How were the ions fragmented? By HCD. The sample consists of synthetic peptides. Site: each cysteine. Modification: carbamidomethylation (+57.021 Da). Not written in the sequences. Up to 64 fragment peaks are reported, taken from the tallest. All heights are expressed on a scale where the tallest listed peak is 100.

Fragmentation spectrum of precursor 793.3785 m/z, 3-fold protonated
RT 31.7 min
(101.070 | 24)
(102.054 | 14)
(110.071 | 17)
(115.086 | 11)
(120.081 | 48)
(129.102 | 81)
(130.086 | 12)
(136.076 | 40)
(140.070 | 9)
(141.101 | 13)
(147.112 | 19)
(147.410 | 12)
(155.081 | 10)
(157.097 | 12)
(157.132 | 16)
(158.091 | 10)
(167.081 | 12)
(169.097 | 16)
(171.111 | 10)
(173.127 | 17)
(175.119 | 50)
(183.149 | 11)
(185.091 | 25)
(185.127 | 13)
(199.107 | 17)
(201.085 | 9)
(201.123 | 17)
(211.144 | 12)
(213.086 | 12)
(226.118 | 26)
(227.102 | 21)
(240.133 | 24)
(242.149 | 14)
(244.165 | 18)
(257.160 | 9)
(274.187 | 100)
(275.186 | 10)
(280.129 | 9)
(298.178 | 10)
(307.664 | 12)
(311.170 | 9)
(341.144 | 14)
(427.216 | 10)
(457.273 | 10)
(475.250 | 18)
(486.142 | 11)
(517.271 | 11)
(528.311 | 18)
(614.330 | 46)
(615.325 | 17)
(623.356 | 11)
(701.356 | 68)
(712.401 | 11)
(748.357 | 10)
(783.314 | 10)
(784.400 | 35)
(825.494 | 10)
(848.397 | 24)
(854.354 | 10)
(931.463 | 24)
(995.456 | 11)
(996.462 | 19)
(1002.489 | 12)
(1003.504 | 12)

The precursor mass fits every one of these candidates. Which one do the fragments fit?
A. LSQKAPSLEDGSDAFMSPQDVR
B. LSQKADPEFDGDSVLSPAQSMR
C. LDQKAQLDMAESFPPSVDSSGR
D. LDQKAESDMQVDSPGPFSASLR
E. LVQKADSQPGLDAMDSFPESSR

Answer: A
The matched b and y ions number 12 for A, 4 for B, 1 for C, 1 for D and 1 for E.

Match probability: 0.99
Ion assignments: 175.119 y1, 274.187 y2, 517.271 y4, 614.330 y5, 307.664 y5^2+, 701.356 y6, 201.123 b2, 457.273 b4, 528.311 b5, 712.401 b7, 825.494 b8, 995.456 b19^2+, 158.091 y1-NH3, 257.160 y2-NH3, 311.170 b3-H2O, 173.127 a2, 298.178 PSL internal, 341.144 PQD internal, 427.216 PSLE internal, 101.070 Imm-Q, 102.054 Imm-E, 120.081 Imm-F